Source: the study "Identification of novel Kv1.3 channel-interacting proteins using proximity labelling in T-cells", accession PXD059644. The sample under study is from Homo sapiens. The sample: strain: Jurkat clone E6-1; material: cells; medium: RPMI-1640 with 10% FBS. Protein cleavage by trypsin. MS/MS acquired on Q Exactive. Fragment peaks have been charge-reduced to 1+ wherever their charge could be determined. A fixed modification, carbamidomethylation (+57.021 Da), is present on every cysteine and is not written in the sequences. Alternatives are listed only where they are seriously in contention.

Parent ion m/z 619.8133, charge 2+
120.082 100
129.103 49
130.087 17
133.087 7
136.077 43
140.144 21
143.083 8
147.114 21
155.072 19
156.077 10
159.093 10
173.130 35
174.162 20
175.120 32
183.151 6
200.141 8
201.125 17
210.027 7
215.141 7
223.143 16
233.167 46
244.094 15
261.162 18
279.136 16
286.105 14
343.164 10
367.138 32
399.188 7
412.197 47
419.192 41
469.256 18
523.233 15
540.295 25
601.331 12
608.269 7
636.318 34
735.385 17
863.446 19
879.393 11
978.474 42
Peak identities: 175.120: y_1 +R, 523.233: y_4 +STC, 636.318: y_5 +L, 735.385: y_6 +V, 863.446: y_7 +Q, 978.474: y_8 +D, 261.162: b_2 +FI, 233.167: a_2, 343.164: int(DQV), 120.082: immonium F
Likeliest peptide: FIDQVLSTCR
Posterior probability: 0.99
Monoisotopic mass: 1237.6125 Da
Precursor error: -0.4 ppm
Cleavages seen: 6 of 9
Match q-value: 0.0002
Protein's organism: Homo sapiens